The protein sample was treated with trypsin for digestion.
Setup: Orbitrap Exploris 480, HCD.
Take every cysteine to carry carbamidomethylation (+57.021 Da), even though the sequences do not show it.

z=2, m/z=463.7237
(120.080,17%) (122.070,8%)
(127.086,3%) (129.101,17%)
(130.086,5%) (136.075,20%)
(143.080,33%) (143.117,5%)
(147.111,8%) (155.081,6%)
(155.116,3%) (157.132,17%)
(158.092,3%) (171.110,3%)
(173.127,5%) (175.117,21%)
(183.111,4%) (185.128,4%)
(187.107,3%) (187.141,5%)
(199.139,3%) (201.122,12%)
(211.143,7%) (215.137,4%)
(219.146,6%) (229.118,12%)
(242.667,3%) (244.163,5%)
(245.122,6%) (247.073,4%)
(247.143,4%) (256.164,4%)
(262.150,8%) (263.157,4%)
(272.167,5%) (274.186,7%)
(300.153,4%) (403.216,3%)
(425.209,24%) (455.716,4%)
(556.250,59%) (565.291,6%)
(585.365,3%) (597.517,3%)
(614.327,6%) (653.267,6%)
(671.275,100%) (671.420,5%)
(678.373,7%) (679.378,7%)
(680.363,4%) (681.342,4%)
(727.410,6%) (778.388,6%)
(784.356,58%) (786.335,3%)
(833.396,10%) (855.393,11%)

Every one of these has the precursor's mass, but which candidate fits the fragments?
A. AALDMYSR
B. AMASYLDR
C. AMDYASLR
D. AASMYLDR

AALDMYSR, option A. Count the b and y ions that match: 9 for A, 2 for B, 2 for C and 4 for D.

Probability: 99%
Fragment annotation: 136.075 imm. Y, 143.080 b2, 157.132 internal-AL-CO, 158.092 y1-NH3, 175.117 y1, 185.128 internal-AL, 201.122 internal-LD-CO, 229.118 internal-LD, 245.122 y2-NH3, 247.073 internal-DM, 256.164 b3, 262.150 y2, 300.153 internal-ALD, 425.209 y3, 556.250 y4, 653.267 y5-H2O, 671.275 y5, 784.356 y6, 855.393 y7